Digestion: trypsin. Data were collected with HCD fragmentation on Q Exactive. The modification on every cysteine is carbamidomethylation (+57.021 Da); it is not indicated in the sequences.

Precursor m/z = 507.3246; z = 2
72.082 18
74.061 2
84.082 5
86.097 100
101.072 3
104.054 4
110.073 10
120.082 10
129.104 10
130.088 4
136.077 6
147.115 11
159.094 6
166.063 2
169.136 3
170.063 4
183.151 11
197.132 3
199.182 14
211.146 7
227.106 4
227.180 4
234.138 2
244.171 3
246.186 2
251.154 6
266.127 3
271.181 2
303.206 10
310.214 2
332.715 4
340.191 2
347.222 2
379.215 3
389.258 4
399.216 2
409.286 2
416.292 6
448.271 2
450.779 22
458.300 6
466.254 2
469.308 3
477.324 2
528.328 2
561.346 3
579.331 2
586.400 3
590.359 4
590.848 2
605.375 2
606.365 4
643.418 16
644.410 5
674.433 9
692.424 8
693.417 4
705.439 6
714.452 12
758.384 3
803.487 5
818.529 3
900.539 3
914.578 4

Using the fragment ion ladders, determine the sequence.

Precursor (2+) at m/z 507.3246: neutral mass 1012.635 Da.

y ions read from the C-terminal end; the starting point is water plus a proton (19.018):
y1 147.115: +128.097 = K
y3 347.222: +200.107 = a gap that fits L/I + S, or T + V (order open)
y4 448.271: +101.049 = T
y6 674.433: +226.162 = a gap consistent with L/I + L/I
y7 803.487: +129.054 = E
y8 900.539: +97.052 = P
From the end of the y ladder to the whole peptide (MH+): 113.10 = L/I

Starting from a proton (1.007), the b series reads from the N-terminus:
b2 211.146: +210.139 = a gap that fits L/I + P (order open)
b3 340.191: +129.045 = E

So far the sequence reads LPE(226.162 Da)T(200.107 Da)K, with masses in place of the unread parts. Leu and Ile weigh the same, so both are written L.

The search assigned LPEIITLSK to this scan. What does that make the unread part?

226.162: II, 226.168 by calculation
200.107: LS, 200.116 by calculation
Peptide mass: 1012.617 Da (calculated).

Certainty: 0.98
Peaks accounted for:
mz,ion
147.12,y1
347.22,y3
448.27,y4
674.43,y6
803.49,y7
900.54,y8
450.78,y8^2+
211.15,b2
340.19,b3
129.10,y1-18
130.09,y1-17
183.15,a2
74.06,Imm-T
84.08,Imm-K-17
86.10,Imm-L/I